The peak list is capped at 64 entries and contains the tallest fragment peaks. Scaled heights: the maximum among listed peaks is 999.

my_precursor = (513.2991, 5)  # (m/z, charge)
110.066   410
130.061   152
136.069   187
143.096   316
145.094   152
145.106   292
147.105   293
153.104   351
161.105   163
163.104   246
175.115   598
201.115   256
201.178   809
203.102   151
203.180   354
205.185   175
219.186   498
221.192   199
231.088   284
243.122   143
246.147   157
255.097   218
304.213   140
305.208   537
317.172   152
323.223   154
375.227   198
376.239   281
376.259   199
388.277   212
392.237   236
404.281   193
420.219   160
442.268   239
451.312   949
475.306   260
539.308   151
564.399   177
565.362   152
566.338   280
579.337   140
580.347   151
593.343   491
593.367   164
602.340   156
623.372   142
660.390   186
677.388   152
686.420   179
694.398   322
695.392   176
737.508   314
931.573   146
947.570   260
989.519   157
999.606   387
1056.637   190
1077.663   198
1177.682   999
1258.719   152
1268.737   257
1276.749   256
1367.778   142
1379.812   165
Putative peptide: (+304.21)-K(+304.21)FDGETVTEVVRPHIAR (highly likely)
Mods: an iTRAQ 8-plex tag on the N-terminus and an iTRAQ 8-plex tag on K1; Precursor mass error: +2.0 ppm; Matched intensity: 19%; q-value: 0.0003; Observed mass: 2561.459 Da; Order not shown by the fragments: F2-D3, E5-T6, T8-V11, P13-R17
Ion assignments: 375.227: y6^2; 580.347: y10-18^2; 593.343: y5; 737.508: b1; 999.606: b3; 1056.637: b4; 1177.682: y10; 1258.719: y11-18; 1276.749: y11; 1367.778: b7-18

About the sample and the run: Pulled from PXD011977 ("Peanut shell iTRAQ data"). The sample is from Arachis hypogaea. The sample: run type: fraction series; material: shell; extract: high-pH reversed-phase peptide fraction; itraq channels: mixed treatment conditions. Digestion: trypsin. Instrument of acquisition: TripleTOF 5600.